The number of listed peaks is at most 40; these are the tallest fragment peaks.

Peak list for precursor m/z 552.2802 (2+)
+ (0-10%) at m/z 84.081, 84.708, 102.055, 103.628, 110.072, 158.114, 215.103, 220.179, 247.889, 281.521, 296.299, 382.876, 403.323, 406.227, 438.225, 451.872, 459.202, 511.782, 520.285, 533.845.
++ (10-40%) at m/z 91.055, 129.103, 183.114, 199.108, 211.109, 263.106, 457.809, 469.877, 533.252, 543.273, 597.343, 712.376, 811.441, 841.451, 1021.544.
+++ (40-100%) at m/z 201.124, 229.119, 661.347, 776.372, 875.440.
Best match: EVVDKRNPM[+15.9949] (99%)
Modifications: oxidation on M9; Molecular formula: C45H78N14O16S; Theoretical neutral mass: 1102.5441 Da; Mass error: +1.6 ppm; Share of listed intensity explained: 71%; Bond coverage: 5 of 8; Protein's organism: Homo sapiens; Measured neutral mass: 1102.546 Da; Order taken from the database: E1-V2, R6-N7, P8-M9
What each peak is: 263.11 y2; 533.25 y4; 661.35 y5; 776.37 y6; 875.44 y7; 438.23 y7^2; 229.12 b2; 841.45 b7; 199.11 y2-CH4SO; 712.38 y6-CH4SO; 811.44 y7-CH4SO; 406.23 y7-CH4SO^2; 211.11 b2-H2O; 102.06 a1; 201.12 a2; 520.29 prec-CH4SO^2; 543.27 prec-H2O^2; 215.10 int. VD; 84.08 imm K-NH3

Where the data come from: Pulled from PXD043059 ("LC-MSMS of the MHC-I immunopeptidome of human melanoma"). Sampled organism(s): Homo sapiens. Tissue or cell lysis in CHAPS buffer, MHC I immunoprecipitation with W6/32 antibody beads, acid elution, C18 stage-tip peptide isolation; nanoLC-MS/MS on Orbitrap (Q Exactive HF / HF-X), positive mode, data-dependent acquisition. Experimental condition: extract: MHC class I immunoprecipitated peptides. The analysis was done without digesting the sample with a protease.